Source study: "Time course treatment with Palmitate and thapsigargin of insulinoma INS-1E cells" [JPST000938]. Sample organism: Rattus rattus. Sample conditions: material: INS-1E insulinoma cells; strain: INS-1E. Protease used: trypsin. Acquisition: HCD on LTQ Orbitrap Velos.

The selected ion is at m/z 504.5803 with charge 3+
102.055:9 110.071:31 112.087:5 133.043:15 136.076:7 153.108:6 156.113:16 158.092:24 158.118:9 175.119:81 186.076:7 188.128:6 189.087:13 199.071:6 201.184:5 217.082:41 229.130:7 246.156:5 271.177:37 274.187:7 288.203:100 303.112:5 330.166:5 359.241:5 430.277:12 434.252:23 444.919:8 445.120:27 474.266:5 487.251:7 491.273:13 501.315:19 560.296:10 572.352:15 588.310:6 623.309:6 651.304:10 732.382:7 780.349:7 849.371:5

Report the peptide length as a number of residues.
11 residues.

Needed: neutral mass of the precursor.
It comes to 1510.719 Da, via (m/z − 1.00728) × 3.

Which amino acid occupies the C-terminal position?
R, that is, arginine.

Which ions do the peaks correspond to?
y1 +R	175.119
y2 +A	246.156
y3 +L	359.241
y4 +A	430.277
y5 +A	501.315
y6 +A	572.352
y7 +C(+57.02)	732.382
b1 +(+304.21)-E	434.252
b2 +G	491.273
b3 +C(+57.02)	651.304
b4 +E	780.349
y1-NH3	158.092
y2-NH3	229.130
a3	623.309
int. C(+57.02)AA	303.112
E immonium	102.055
R-NH3 immonium	112.087
C(cam) immonium	133.043

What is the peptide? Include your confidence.
1) (+304.21)-EGC(+57.02)EC(+57.02)AAALAR (confidence 0.99)

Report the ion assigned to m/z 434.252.
m/z 434.252 = b1; the first residue (E), charge 1+.

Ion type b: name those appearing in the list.
b1, b2, b3 and b4.

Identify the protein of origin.
Dynein, axonemal, assembly factor 5 (Dnaaf5, A0ABK0LDA6, Rattus norvegicus), residues 181 to 191.

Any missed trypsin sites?
No missed cleavages.